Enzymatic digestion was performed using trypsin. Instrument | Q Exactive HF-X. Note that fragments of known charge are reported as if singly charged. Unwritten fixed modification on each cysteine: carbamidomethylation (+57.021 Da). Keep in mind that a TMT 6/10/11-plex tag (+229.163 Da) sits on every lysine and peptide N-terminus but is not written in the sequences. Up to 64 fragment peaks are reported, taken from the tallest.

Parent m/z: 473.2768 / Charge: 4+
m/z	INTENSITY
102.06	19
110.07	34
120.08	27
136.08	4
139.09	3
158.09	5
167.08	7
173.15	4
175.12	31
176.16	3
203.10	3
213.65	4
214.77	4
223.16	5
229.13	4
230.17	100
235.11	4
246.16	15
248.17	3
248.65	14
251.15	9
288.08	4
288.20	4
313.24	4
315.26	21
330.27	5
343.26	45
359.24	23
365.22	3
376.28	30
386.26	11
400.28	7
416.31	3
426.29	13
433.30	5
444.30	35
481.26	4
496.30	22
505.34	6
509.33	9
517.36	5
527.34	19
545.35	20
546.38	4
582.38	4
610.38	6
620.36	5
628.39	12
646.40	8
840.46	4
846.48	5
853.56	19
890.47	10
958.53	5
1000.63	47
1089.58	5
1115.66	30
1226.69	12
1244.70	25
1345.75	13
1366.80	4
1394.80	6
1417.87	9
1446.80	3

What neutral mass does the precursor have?
Applying (m/z − 1.00728) × 4 yields 1889.078 Da.

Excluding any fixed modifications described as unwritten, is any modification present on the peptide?
No reportable modification.

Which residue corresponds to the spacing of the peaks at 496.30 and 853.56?
The difference is 357.26, which corresponds to lysine (K) with a TMT 6/10/11-plex tag, residue mass 357.26.

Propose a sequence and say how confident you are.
{"ITTTEDFKHLAR": "99%"}

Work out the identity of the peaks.
230.17 cleaved tag; 1000.63 y(6); 343.26 b(1); 444.30 b(2); 110.07 immonium H; 175.12 y(1); 1115.66 y(7); 120.08 immonium F; 1244.70 y(8); 359.24 y(3); 496.30 y(4); 315.26 a(1); 545.35 b(3); 527.34 b(3)-18; 853.56 y(5); 102.06 immonium E; 246.16 y(2); 248.65 y(4)^2; 426.29 b(2)-18; 1345.75 y(9); 628.39 b(4)-18; 1226.69 y(8)-18; 890.47 b(6); 251.15 internal HL; 646.40 b(4); 505.34 internal FK; 1394.80 b(8); 517.36 a(3); 620.36 internal DFK; 158.09 y(1)-17; 223.16 internal HL-28; 229.13 y(2)-17; 1366.80 a(8); 203.10 internal TT; 416.31 a(2); 1446.80 y(10)

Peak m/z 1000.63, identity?
Ion y(6) is the peak at m/z 1000.63: the last 6 residues (FKHLAR), charge 1+.